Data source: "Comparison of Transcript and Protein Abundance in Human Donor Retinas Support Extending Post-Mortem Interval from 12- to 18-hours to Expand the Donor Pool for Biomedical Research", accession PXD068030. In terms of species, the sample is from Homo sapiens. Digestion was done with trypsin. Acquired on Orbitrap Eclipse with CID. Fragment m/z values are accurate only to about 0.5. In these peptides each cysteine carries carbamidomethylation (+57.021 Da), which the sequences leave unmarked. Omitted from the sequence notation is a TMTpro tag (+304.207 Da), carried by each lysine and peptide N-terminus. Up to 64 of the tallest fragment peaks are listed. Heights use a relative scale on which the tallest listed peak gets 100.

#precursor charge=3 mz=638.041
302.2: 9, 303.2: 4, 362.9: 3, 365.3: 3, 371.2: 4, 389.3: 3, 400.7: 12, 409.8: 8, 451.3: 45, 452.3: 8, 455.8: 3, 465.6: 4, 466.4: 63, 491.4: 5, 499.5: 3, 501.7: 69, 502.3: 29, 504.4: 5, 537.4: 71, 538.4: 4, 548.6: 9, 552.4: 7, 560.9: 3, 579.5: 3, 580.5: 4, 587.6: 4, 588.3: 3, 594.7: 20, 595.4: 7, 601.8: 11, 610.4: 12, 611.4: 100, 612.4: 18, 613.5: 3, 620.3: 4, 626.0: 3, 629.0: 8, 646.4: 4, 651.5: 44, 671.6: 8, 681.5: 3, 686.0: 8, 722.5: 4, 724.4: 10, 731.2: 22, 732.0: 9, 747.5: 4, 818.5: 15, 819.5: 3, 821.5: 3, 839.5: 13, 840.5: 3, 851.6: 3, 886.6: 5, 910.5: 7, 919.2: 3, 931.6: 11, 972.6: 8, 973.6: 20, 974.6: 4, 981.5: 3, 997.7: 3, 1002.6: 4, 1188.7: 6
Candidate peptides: {"DILTAIAADLCK": "99%"}
Molecular formula: C72[13C]14H148N16[15N]4O25S
Theoretical neutral mass: 1911.0996 Da
Backbone bonds with an ion: 9 of 11
Interpreted peaks:
y3 2+	362.9
b5 2+	409.8
y1	451.3
y1 M+1	452.3
y5 2+	455.8
b6 2+	466.4
y6 2+	491.4
b7 2+	501.7
b8 2+	537.4
b9 2+	594.7
y2	611.4
y2 M+1	612.4
b3	646.4
b10 2+	651.5
y3	724.4
b11 2+	731.2
b4	747.5
b5	818.5
b5 M+1	819.5
y4-H2O	821.5
y4	839.5
y4 M+1	840.5
y5	910.5
b6	931.6
y6	981.5
b7	1002.6
b9	1188.7